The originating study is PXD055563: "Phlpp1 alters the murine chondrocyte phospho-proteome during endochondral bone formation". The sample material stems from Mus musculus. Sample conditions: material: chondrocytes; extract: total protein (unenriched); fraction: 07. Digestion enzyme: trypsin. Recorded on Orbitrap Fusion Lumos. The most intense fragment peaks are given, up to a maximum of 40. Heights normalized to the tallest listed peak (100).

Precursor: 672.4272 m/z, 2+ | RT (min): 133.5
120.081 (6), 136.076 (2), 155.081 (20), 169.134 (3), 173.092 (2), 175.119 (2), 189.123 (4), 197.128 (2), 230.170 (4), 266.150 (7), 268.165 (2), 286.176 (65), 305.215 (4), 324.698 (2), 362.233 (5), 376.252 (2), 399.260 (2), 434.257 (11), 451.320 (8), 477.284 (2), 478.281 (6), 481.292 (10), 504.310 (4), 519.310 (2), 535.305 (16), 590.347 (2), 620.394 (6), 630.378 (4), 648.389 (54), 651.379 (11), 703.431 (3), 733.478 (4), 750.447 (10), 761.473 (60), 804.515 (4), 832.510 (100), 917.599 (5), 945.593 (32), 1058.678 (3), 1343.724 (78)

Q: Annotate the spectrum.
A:
  155.081 int(PG)
  189.123 y2
  268.165 y3-H2O
  286.176 y3
  305.215 cleaved tag
  399.260 y4
  434.257 b1
  535.305 b2
  620.394 a3
  630.378 b3-H2O
  648.389 b3
  733.478 a4
  761.473 b4
  804.515 a5
  832.510 b5
  917.599 a6
  945.593 b6
  1058.678 b7

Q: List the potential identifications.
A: (tmtpro)-ETLLALLPGL - 0.99

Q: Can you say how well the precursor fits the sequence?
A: That is an error of +0.2 ppm, since the calculated m/z is 672.4271.

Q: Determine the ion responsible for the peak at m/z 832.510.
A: It is b5 at m/z 832.510: the first 5 residues (ETLLA), charge 1+.